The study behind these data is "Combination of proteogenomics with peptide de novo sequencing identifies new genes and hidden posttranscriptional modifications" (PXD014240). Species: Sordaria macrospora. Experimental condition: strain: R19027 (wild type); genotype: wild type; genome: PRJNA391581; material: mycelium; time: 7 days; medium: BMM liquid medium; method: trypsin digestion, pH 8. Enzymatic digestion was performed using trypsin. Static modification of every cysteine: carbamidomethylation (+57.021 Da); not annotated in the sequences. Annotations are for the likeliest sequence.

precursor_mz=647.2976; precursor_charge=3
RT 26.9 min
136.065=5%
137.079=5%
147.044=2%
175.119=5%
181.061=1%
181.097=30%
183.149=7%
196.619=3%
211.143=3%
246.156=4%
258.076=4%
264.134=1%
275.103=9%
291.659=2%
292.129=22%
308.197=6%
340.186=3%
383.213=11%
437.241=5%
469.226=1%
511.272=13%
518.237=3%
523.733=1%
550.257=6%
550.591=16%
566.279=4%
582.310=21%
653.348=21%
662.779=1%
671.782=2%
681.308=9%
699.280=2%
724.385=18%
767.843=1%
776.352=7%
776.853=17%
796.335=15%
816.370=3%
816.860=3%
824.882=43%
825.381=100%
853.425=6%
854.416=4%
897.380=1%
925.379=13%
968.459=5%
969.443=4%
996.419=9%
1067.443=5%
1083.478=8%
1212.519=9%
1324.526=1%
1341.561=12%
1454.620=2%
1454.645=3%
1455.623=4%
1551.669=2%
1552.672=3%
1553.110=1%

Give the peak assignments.
175.119: y(1) +R, 246.156: y(2) +A, 383.213: y(3) +H, 511.272: y(4) +Q, 582.310: y(5) +A, 291.659: y(5)^2+, 653.348: y(6) +A, 724.385: y(7) +A, 853.425: y(8) +E, 968.459: y(9) +D, 1083.478: y(10) +D, 1212.519: y(11) +E, 1341.561: y(12) +E, 1454.645: y(13) +I, 776.352: y(14)^2+ +P, 824.882: y(15)^2+ +P, 550.257: y(15)^3+, 292.129: b(2) +YQ, 1324.526: y(12)-NH3, 662.779: y(12)-NH3^2+, 767.843: y(14)-NH3^2+, 816.370: y(15)-NH3^2+, 275.103: b(2)-NH3, 264.134: a(2), 183.149: internal PI-CO, 211.143: internal PI, 308.197: internal PPI, 340.186: internal PIE, 437.241: internal PPIE, 469.226: internal PIEE, 566.279: internal PPIEE, 681.308: internal PPIEED, 699.280: internal PIEEDD

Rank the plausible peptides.
YQPPIEEDDEAAAQHAR (prob. 99%)